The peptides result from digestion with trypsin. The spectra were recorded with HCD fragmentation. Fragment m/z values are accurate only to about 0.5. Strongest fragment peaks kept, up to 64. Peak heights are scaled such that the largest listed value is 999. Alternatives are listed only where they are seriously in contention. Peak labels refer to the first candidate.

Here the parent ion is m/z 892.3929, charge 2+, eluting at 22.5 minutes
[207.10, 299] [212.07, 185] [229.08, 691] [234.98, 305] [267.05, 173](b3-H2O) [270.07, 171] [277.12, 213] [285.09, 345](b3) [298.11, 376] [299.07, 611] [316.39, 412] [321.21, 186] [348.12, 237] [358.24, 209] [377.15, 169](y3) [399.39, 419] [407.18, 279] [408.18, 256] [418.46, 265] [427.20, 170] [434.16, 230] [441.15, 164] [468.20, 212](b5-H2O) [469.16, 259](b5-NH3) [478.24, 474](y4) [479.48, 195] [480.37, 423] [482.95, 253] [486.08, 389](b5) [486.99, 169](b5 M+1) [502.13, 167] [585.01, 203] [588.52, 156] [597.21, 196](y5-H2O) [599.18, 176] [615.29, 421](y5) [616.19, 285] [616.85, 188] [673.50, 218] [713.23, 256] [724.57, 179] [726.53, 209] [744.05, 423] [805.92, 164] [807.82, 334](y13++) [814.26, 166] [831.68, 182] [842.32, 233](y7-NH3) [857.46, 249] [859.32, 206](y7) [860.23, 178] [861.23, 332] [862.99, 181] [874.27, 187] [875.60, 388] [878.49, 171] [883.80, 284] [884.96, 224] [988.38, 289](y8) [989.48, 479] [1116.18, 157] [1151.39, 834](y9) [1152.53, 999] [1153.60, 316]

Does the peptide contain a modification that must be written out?
None.

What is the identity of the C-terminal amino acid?
It is lysine (K).

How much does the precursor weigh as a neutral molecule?
First m/z − 1.00728, then × 2: 1782.771 Da.

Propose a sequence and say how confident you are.
AVNNSFYEDEHTTEK
Estimated confidence: confident

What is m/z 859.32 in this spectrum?
Ion y7 is the peak at m/z 859.32: the last 7 residues (DEHTTEK), charge 1+.

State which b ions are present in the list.
b3 and b5.